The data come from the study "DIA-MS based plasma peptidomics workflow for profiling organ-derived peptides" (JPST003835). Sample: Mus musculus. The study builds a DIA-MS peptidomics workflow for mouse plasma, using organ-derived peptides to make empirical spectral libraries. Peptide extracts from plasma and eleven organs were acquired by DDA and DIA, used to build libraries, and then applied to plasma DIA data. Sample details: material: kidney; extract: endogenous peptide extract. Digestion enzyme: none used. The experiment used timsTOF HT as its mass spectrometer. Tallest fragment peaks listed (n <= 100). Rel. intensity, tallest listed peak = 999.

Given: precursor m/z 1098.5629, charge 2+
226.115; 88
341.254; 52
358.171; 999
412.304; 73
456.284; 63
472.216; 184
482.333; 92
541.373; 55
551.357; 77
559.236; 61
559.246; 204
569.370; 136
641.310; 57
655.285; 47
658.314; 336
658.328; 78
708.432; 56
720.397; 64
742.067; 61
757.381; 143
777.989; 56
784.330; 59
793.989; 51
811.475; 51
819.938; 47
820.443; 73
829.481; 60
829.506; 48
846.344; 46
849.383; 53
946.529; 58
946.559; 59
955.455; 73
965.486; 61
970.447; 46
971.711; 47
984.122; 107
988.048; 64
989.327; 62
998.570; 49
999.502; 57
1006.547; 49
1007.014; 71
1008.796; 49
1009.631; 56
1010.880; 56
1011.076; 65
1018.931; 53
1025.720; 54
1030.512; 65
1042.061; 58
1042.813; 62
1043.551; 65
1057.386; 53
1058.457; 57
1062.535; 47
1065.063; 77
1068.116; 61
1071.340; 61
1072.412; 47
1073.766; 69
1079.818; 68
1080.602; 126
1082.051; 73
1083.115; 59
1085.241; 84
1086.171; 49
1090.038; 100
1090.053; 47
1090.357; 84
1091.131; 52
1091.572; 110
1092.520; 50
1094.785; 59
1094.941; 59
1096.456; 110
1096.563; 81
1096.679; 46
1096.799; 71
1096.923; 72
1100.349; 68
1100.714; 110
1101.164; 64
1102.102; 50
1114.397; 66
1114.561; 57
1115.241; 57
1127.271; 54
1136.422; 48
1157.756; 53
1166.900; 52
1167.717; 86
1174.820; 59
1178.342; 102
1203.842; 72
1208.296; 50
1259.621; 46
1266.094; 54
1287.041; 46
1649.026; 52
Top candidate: IAALLSPYSYSTTAVVSNPQN
How sure: high
Modified residues: none
Formula: C98H154N24O33
Calculated monoisotopic mass: 2195.1110 Da
Cleavages seen: 9 of 20
Matched peaks: y3+ at 358.171 | y4+ at 472.216 | b5+ at 482.333 | a6+ at 541.373 | b6-H2O+ at 551.357 | y5+ at 559.246 | b6+ at 569.370 | y6+ at 658.314 | y7+ at 757.381 | b8-H2O+ at 811.475 | b8+ at 829.481 | y10+ at 1030.512 | prec-NH3++ at 1090.053